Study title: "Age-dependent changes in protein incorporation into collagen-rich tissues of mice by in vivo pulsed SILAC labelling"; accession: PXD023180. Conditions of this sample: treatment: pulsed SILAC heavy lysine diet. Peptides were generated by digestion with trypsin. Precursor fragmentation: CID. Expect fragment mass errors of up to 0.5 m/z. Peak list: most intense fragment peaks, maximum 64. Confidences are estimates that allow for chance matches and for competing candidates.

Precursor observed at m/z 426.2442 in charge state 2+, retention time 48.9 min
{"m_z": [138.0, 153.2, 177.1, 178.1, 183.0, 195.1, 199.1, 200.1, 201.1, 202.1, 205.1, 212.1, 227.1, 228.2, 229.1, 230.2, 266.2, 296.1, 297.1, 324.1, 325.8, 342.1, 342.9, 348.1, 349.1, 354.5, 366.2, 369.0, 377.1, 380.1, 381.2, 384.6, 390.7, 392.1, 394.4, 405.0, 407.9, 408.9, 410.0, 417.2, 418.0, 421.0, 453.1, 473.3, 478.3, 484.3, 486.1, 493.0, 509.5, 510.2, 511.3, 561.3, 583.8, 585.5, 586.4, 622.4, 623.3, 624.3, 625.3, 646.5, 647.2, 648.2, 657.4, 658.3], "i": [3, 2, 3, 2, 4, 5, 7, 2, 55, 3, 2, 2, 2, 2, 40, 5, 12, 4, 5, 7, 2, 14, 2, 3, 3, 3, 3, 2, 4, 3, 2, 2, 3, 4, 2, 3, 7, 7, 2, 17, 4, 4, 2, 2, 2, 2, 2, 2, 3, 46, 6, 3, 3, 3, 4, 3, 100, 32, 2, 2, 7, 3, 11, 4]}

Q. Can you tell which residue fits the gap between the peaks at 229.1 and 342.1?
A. The match is leucine or isoleucine (L/I): gap 113.0, residue mass 113.1.

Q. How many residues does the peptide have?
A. Residues: 7.

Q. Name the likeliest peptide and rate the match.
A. DLIEDLK[Label:13C(6)] [99%]

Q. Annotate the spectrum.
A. y1+ 153.2, a2+ 201.1, b2+ 229.1, y2+ 266.2, b3-H2O+ 324.1, b3+ 342.1, y3+ 381.2, precursor-H2O++ 417.2, y4+ 510.2, y4+ iso1 511.3, y5+ 623.3, y5+ iso1 624.3

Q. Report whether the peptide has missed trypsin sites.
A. There are none.

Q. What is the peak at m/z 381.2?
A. The identity of the m/z 381.2 peak is y3+: the last 3 residues (DLK), charge 1+.

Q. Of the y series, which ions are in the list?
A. y1, y2, y3, y4 and y5.

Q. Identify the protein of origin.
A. Neuroepithelial cell-transforming gene 1 protein (Net1, Q9Z206), residues 188 to 194 (other genes whose proteins hold it: 4).